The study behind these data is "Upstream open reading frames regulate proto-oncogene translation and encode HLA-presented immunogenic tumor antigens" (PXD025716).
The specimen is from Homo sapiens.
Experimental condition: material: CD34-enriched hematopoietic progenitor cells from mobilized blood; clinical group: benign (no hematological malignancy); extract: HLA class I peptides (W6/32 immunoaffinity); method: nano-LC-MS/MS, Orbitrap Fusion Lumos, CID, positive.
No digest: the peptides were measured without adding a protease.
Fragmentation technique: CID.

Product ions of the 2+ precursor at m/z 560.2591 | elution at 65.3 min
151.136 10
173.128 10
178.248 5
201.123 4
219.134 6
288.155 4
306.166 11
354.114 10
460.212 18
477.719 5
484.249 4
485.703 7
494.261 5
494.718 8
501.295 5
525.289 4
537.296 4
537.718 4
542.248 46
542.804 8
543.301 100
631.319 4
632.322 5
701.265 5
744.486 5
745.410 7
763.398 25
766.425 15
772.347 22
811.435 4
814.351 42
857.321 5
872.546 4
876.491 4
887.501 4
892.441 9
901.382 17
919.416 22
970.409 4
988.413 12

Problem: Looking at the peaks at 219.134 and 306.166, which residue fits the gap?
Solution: The gap equals 87.032 and corresponds to serine (S), which has a residue mass of 87.032.

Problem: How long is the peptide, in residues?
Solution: 9 residues.

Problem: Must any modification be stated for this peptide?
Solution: No, there is none to report.

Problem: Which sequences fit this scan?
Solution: FHDDWISSI
Conf.: 99%

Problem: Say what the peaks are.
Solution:
* 219.134 = y2
* 306.166 = y3
* 701.265 = b5
* 814.351 = b6
* 901.382 = b7
* 988.413 = b8
* 201.123 = y2-H2O
* 288.155 = y3-H2O
* 477.719 = y8-H2O²⁺
* 970.409 = b8-H2O
* 485.703 = b8-H2O²⁺

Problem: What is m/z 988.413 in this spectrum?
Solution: The peak at m/z 988.413 is assigned to b8, which represents the first 8 residues (FHDDWISS), charge 1+.

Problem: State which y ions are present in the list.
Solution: y2 and y3.

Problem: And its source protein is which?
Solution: Ribosome biogenesis protein WDR12 (WDR12, Q9GZL7), residues 99 to 107.